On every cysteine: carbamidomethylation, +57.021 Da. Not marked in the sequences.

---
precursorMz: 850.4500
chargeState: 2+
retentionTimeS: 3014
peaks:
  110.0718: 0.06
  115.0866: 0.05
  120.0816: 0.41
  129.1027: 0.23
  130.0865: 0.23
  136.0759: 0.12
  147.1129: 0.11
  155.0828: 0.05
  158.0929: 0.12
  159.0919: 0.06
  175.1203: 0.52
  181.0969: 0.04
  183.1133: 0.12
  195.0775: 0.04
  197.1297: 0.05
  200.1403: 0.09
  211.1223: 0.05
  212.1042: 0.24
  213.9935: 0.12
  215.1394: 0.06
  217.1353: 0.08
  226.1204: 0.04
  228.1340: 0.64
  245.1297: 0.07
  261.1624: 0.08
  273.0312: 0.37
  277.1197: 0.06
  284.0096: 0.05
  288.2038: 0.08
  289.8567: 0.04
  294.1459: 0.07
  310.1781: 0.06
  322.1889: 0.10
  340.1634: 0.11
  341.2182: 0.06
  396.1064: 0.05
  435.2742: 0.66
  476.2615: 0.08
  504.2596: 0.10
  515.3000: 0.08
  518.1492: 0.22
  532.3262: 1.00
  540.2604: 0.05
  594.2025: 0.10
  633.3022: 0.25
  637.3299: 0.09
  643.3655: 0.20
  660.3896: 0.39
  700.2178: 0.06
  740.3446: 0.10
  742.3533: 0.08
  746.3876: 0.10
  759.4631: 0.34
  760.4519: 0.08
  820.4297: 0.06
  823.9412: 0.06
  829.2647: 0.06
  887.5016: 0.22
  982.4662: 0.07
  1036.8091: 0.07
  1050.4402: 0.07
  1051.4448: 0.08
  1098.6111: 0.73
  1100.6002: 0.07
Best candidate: INITCPNQVQPFLR
Reliability: 99%
Calculated monoisotopic mass: 1698.8876 Da
Mass error: -1.2 ppm
Intensity explained: 61%
Species: Homo sapiens
Residues the ladder does not order: I1-N2, T4-C5, P6-N7
Interpreted peaks: 120.0816 (imm F); 158.0929 (y1-17); 175.1203 (y1); 197.1297 (int(IT-18)); 200.1403 (a2); 212.1042 (int(PN)); 215.1394 (int(IT)); 217.1353 (int(PF-28)); 226.1204 (int(QP)); 228.1340 (b2); 245.1297 (int(PF)); 261.1624 (int(FL)); 288.2038 (y2); 340.1634 (int(PNQ)); 341.2182 (b3); 435.2742 (y3); 515.3000 (y4-17); 532.3262 (y4); 643.3655 (y5-17); 660.3896 (y5); 759.4631 (y6); 887.5016 (y7); 1098.6111 (y9)

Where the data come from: Sample from Homo sapiens. The digest was prepared with trypsin. Which fragmentation method? HCD.